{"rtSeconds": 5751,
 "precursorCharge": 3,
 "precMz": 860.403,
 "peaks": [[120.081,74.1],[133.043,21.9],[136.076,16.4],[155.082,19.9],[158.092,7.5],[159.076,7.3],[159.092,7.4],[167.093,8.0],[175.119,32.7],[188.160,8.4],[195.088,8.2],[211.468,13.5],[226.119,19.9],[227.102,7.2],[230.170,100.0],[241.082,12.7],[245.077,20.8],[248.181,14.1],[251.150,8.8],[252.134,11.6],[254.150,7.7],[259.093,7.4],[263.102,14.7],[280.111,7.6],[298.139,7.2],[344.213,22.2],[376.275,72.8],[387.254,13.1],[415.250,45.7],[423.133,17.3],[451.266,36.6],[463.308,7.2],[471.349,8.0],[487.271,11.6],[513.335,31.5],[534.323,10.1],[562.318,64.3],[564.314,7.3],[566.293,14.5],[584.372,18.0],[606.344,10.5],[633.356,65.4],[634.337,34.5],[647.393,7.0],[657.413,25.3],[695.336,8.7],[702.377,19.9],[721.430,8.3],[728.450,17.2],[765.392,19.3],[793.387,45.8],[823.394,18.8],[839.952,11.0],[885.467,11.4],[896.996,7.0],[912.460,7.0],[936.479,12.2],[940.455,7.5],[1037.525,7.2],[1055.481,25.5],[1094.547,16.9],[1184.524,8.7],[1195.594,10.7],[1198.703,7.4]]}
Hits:
- [TMT6plex]-NAFAC[Carbamidomethyl]FDEEATGTIQEDYLR (confidence 99%)
Modifications: a TMT 6/10/11-plex tag on the N-terminus and carbamidomethylation on C5; Formula: C109[13C]4H168N27[15N]O39S; Theoretical neutral mass: 2578.1849 Da; Explained intensity: 63%; Bonds covered: 17 of 19; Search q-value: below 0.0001; From protein: Myosin regulatory light chain 12B (Myl12b, Q3THE2); Protein positions: 105-124
Fragment matches: 120.081 -> Imm-F | 133.043 -> Imm-C(cam) | 136.076 -> Imm-Y | 158.092 -> y1-NH3 | 159.076 -> TG internal | 175.119 -> y1 | 230.170 -> tag ion | 241.082 -> EE-H2O internal | 245.077 -> DE internal | 259.093 -> EE internal | 263.102 -> FD internal | 344.213 -> b1 | 387.254 -> a2 | 415.250 -> b2 | 423.133 -> C[Carbamidomethyl]FD internal | 451.266 -> y3 | 534.323 -> a3 | 562.318 -> b3 | 566.293 -> y4 | 633.356 -> b4 | 695.336 -> y5 | 765.392 -> a5 | 793.387 -> b5 | 823.394 -> y6 | 912.460 -> a6 | 936.479 -> y7 | 940.455 -> b6 | 1037.525 -> y8 | 1055.481 -> b7 | 1094.547 -> y9 | 1184.524 -> b8 | 1195.594 -> y10

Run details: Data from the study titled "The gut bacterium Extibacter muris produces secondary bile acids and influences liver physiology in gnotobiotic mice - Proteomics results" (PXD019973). Sampled organism(s): Mus musculus. The sample: material: liver. Proteins were cut into peptides with trypsin. MS used: Q Exactive HF.